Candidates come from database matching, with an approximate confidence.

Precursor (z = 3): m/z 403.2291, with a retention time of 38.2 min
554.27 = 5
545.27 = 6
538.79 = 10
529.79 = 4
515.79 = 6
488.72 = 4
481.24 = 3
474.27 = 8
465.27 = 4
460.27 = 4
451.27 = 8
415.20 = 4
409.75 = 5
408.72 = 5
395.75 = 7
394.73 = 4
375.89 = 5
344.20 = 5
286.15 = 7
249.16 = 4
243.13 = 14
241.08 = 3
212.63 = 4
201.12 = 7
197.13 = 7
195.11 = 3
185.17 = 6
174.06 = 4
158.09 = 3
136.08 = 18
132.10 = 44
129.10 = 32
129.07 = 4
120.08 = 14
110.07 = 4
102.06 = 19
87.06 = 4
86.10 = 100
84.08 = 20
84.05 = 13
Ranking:
  REKKYLEEL (prob. 85%)
  another sequence or form (prob. 15%)
PTMs: none
Error: +3.8 ppm
Share of listed intensity explained: 62%
Backbone bonds with an ion: 4 of 8
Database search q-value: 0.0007
Measured neutral mass: 1206.665 Da
Order taken from the database: R1-E2, K3-L6
Ions assigned: imm E-H2O at 84.05 | imm K-NH3 at 84.08 | imm L/I at 86.10 | imm E at 102.06 | y(1) at 132.10 | imm Y at 136.08 | y(2)-H2O at 243.13 | b(2) at 286.15 | b(5)-H2O++ at 344.20 | b(6)++ at 409.75 | b(7)-H2O++ at 465.27 | b(7)++ at 474.27 | b(8)++ at 538.79

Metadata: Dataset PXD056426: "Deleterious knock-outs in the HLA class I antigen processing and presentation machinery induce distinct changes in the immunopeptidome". This sample is of Homo sapiens origin. Sample conditions: strain: HAP1; material: cultured cells; extract: HLA class I immunopeptides (W6/32 immunoprecipitation). The experiment did not involve protease digestion of the sample. Precursors were fragmented using HCD; instrument: Q Exactive HF.